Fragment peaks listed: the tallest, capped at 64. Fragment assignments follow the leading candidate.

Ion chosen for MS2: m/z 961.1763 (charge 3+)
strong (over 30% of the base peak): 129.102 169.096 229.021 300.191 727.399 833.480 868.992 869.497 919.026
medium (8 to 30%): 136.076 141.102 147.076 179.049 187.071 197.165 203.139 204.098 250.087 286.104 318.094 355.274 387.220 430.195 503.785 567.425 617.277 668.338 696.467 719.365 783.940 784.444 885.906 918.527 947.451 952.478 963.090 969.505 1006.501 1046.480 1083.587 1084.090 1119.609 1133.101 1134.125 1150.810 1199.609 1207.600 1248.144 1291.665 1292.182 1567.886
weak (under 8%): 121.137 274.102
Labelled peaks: y2 at 203.139; y3 at 300.191; y4 at 387.220; y6 at 617.277; y24++ at 1207.600; b3 at 355.274; b5 at 567.425; b6 at 696.467; b13++ at 727.399; b14++ at 783.940; b15++ at 833.480; b16++ at 868.992; b17++ at 918.527; b21++ at 1083.587; b24++ at 1248.144; b25++ at 1291.665; PA-CO internal at 141.102; PA internal at 169.096; EG internal at 187.071; TGD internal at 274.102; N[+0.9840]DS internal at 318.094; b14++ isotope at 784.444; b16++ isotope at 869.497; b17++ isotope at 919.026; b21++ isotope at 1084.090
Possible identities:
1) KLIIVEGC[+57.0215]QRQGAIVAVTGDGVN[+0.9840]DSPAL [95%]
Formula: C123H209N35O42S
Calculated monoisotopic mass: 2880.5015 Da
Matched intensity: 63%
Cleavages seen: 14 of 27
Residues the ladder does not order: K1-I3, G7-A13, T18-G21, N23-D24, A27-L28

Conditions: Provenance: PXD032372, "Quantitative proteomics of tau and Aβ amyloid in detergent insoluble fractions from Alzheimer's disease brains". The sample was taken from Homo sapiens. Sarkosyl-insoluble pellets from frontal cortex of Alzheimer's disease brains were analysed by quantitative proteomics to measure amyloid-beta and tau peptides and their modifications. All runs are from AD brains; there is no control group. Proteolysis: Lys-N. Instrument: Orbitrap Eclipse; fragmentation: HCD.